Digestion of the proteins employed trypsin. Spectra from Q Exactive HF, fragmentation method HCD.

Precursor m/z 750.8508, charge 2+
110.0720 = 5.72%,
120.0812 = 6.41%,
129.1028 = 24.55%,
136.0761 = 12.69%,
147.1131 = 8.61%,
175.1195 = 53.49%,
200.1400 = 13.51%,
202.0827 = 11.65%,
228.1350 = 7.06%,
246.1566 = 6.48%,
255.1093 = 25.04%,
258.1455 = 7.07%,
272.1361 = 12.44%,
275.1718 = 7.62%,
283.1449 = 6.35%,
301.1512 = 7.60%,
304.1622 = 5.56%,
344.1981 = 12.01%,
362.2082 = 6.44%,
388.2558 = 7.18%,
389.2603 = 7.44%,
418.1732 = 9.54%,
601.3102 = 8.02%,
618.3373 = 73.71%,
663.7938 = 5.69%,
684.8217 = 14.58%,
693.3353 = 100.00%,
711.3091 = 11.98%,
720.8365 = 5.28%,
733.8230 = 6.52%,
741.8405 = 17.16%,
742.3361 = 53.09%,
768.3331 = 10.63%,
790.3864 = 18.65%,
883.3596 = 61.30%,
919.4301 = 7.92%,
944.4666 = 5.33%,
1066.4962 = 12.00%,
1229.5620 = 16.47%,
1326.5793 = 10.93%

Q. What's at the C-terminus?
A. Arginine, i.e. R.

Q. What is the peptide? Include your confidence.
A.
1) DRYFEGDWKER - 99%

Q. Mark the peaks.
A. 175.1195 = y1 | 304.1622 = y2 | 618.3373 = y4 | 790.3864 = y6 | 919.4301 = y7 | 1066.4962 = y8 | 1229.5620 = y9 | 693.3353 = y10++ | 272.1361 = b2 | 711.3091 = b5 | 768.3331 = b6 | 883.3596 = b7 | 1326.5793 = b10 | 663.7938 = b10++ | 601.3102 = y4-NH3 | 684.8217 = y10-NH3++ | 255.1093 = b2-NH3 | 418.1732 = b3-NH3 | 741.8405 = prec-H2O++ | 742.3361 = prec-NH3++ | 258.1455 = KE internal | 120.0812 = imm F | 136.0761 = imm Y

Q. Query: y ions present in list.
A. y1, y2, y4, y6, y7, y8, y9 and y10.

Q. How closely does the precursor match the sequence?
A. The m/z should be 750.8469 in theory, so the error is +5.1 ppm.

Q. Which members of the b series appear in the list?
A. b2, b5, b6, b7 and b10.

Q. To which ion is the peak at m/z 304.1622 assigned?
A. The m/z 304.1622 peak is y2, meaning the last 2 residues (ER), charge 1+.